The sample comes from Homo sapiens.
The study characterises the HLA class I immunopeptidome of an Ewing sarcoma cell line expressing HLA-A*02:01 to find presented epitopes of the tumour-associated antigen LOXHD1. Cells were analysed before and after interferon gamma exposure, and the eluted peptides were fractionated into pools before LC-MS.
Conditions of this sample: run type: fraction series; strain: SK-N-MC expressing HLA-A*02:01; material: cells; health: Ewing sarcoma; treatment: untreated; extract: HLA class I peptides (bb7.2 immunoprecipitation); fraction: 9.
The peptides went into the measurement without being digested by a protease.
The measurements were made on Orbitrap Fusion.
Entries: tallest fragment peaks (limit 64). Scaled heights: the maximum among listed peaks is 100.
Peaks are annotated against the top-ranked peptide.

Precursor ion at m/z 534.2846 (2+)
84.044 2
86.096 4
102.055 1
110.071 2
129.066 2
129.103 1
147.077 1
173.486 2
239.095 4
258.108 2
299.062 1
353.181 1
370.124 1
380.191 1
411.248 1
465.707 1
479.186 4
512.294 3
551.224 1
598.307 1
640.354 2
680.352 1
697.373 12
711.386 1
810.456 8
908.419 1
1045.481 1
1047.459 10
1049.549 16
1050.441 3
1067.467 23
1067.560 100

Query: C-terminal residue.
Valine (V).

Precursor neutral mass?
1066.555 Da, the result of (m/z minus 1.00728) times 2.

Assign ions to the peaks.
84.044 [Imm-E-H2O], 86.096 [Imm-L/I], 102.055 [a1], 110.071 [Imm-H], 258.108 [b2], 353.181 [b3-H2O], 411.248 [y3], 512.294 [y4], 640.354 [y5], 680.352 [y6-NH3], 697.373 [y6], 810.456 [y7], 1067.560 [p]

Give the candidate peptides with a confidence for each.
EQIGQTHRV - 0.99

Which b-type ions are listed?
b2.